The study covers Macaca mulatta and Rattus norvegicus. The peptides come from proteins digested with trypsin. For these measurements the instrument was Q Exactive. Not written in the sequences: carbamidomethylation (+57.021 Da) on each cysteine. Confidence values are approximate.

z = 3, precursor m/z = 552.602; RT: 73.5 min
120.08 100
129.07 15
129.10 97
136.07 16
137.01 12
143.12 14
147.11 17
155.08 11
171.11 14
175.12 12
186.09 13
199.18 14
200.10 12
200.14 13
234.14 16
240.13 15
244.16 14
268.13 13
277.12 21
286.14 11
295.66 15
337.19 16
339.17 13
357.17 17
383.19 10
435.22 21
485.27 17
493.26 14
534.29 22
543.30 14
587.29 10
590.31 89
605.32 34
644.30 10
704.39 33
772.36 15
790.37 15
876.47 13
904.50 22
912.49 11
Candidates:
1. EKFEAGQFEPSTAKS, probability 90%
Monoisotopic mass: 1654.7839 Da; Bonds covered: 4 of 14; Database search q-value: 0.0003; Source protein: Cytochrome c oxidase assembly factor 6 homolog (EGK_02123, A0A8J8YG66); Position in protein: 139-153; Organism: Macaca mulatta; Precursor neutral mass: 1654.784 Da; Order not fixed by the main ion series: E1-Q7, F8-E9, S11-A13, K14-S15
Fragment matches:
m/z 120.08: imm F
m/z 234.14: y2
m/z 240.13: b2-H2O
m/z 268.13: internal PST-H2O
m/z 286.14: internal PST
m/z 295.66: y6 2+
m/z 357.17: internal PSTA
m/z 485.27: internal PSTAK
m/z 493.26: y5
m/z 587.29: b5-H2O
m/z 590.31: y6
m/z 644.30: b6-H2O
m/z 772.36: b7-H2O
m/z 790.37: b7